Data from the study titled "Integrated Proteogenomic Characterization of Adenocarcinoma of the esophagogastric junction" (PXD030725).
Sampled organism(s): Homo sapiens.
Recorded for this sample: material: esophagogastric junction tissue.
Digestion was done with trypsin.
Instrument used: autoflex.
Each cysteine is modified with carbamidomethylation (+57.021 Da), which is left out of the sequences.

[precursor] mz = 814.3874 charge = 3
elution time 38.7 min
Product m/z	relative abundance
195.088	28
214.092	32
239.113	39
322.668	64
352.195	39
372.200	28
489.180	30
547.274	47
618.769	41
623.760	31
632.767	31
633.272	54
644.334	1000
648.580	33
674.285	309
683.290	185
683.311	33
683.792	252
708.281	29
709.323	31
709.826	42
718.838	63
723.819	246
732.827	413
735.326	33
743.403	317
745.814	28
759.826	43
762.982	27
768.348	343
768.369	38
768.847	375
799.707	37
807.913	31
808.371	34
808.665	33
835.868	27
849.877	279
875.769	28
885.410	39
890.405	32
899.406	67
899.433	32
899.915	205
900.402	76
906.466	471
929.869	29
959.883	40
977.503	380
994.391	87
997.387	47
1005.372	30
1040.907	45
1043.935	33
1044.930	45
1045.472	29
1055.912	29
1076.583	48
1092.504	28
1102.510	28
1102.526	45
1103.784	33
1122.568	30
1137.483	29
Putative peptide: THIQDNHDGT[-18.0106]YTVAYVPDVTGR (doubtful, 20%) / THIQDNHD[-18.0106]GTYTVAYVPDVTGR (doubtful, 15%)
Fragment ions for the first candidate: 547.274 [y5], 644.334 [y6], 322.668 [y6^2], 743.403 [y7], 372.200 [y7^2], 906.466 [y8], 977.503 [y9], 1076.583 [y10], 1045.472 [y19^2], 239.113 [b2], 352.195 [b3], 709.323 [b6], 632.767 [b11^2], 683.290 [b12^2], 732.827 [b13^2], 768.348 [b14^2], 849.877 [b15^2], 899.406 [b16^2], 623.760 [b11-H2O^2], 674.285 [b12-H2O^2], 723.819 [b13-H2O^2], 759.826 [b14-NH3^2], 890.405 [b16-H2O^2], 808.371 [parent-H2O^3], 683.792 [b12^2+i], 768.847 [b14^2+i]